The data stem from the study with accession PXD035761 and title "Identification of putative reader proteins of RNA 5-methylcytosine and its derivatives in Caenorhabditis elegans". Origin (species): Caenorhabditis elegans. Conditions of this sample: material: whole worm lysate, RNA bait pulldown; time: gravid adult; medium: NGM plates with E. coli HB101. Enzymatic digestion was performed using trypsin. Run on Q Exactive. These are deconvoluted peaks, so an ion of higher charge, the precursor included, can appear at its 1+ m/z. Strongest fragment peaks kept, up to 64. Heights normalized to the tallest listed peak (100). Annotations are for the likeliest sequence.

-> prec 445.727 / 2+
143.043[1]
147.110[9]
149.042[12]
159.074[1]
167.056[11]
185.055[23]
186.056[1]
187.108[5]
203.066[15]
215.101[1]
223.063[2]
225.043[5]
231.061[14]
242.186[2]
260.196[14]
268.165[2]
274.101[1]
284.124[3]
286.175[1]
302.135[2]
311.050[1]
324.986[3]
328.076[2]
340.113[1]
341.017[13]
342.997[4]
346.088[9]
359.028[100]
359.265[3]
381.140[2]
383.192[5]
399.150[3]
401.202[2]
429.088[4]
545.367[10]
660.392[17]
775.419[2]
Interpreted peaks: y1 147.110, a2 203.066, b2 231.061, y2-H2O 242.186, y2 260.196, internal-VSV-H2O 268.165, internal-DVS-H2O 284.124, internal-VSV 286.175, internal-DVS 302.135, b3-H2O 328.076, b3 346.088, y3 359.265, internal-DVSV 401.202, y5 545.367, y6 660.392, y7 775.419
Top candidate: DN(+0.98)DVSVLK [0.99]
Chemical formula: C37H63N9O16
Theoretical neutral mass: 889.4393 Da
Explained intensity: 35%
Backbone bonds with an ion: 6 of 7
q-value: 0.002
Source protein: Acetyl-CoA carboxylase (pod-2, H2L0M0)
Protein positions: 794-801
Organism: Caenorhabditis elegans
Order taken from the database: V4-S5